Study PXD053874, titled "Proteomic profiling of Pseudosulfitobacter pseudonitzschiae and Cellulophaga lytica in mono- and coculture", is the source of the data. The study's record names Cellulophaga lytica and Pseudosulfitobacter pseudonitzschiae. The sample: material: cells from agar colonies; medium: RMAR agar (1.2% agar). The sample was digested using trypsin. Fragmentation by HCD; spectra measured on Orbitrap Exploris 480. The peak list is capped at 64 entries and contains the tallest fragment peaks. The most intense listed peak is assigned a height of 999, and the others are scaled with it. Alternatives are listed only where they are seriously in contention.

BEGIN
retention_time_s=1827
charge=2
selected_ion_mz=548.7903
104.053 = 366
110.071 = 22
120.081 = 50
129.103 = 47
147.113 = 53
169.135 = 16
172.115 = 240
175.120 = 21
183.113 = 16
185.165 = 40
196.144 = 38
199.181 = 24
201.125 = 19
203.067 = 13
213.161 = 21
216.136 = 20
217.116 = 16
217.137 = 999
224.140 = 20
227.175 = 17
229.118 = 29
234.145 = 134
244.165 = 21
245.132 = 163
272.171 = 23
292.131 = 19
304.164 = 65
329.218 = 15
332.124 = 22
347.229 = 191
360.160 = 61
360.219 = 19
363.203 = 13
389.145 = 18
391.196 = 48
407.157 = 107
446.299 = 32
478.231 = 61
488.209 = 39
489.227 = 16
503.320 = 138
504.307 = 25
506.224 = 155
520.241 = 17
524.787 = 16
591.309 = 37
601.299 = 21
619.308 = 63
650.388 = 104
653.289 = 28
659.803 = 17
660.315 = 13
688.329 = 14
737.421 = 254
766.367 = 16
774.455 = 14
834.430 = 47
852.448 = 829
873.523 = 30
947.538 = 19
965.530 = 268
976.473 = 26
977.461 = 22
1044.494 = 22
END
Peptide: MLDSFGVISK
ID confidence: firm
Mods: none | Chemical formula: C49H81N11O15S | Theoretical neutral mass: 1095.5634 Da | Error: +2.4 ppm | Bonds covered: 9 of 9 | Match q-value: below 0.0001 | Protein: Type III restriction protein res subunit (Celly_2794, F0RB34) | Residues: 89-98 | Protein's organism: Cellulophaga lytica | Residues the ladder does not order: none
Assignments: 104.053 Imm-M | 120.081 Imm-F | 129.103 y(1)-H2O | 147.113 y(1) | 183.113 int. IS-H2O | 185.165 int. VI-CO | 201.125 int. IS | 203.067 int. DS | 213.161 int. VI | 216.136 y(2)-H2O | 217.116 y(2)-NH3 | 217.137 a(2) | 229.118 int. LD | 234.145 y(2) | 245.132 b(2) | 292.131 int. SFG | 304.164 int. FGV | 329.218 y(3)-H2O | 347.229 y(3) | 360.160 b(3) | 391.196 int. SFGV | 407.157 int. DSFG | 446.299 y(4) | 503.320 y(5) | 650.388 y(6) | 737.421 y(7) | 834.430 y(8)-H2O | 852.448 y(8) | 965.530 y(9)